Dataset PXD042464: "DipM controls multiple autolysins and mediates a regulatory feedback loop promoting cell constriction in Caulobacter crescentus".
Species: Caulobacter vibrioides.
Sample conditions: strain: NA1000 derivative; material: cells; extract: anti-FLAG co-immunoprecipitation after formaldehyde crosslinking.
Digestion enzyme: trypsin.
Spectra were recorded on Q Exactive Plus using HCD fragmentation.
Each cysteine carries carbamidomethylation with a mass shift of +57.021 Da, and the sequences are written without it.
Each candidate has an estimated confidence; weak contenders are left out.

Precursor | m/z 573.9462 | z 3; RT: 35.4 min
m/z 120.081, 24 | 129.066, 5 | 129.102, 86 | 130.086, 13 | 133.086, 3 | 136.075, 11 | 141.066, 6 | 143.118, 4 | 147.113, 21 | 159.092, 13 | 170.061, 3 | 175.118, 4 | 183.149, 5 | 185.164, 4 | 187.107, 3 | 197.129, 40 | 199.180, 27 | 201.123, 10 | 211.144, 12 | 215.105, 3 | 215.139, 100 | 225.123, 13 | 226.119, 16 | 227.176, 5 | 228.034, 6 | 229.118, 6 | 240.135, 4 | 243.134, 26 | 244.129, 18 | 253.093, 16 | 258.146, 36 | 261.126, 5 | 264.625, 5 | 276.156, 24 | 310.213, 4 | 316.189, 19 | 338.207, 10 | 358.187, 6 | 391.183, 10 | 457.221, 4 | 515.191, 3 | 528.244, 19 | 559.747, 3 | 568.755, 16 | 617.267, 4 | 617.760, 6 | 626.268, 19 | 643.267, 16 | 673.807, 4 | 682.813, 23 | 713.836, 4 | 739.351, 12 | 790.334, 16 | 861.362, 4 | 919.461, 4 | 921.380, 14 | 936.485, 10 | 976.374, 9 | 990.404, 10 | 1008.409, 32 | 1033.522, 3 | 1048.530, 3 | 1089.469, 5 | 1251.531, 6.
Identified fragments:
120.081 → Imm-F
129.102 → y1-H2O
130.086 → y1-NH3
147.113 → y1
199.180 → int(LI-CO)
201.123 → int(LD-CO)
215.139 → a2
225.123 → b2-H2O
227.176 → int(LI)
229.118 → int(LD)
243.134 → b2
244.129 → int(DK)
253.093 → int(DH)
258.146 → y2-H2O
264.625 → y4++
276.156 → y2
338.207 → b3-H2O
391.183 → y3
515.191 → int(FDHD)
528.244 → y4
559.747 → y9-H2O++
568.755 → y9++
617.267 → y10-H2O++
617.760 → y10-NH3++
626.268 → y10++
643.267 → y5
673.807 → y11-H2O++
682.813 → y11++
713.836 → b12-H2O++
739.351 → y12++
790.334 → y6
921.380 → y7
990.404 → y8-H2O
1008.409 → y8
1251.531 → y10
Leading candidate: ELILDKSMFDHDEK
Assignment confidence: 0.99
Modified residues: none | Molecular formula: C75H118N18O26S | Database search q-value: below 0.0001 | Protein match: Protein translocase subunit SecA (secA, B8H392) | Position in protein: 244-257 | Protein's organism: Caulobacter vibrioides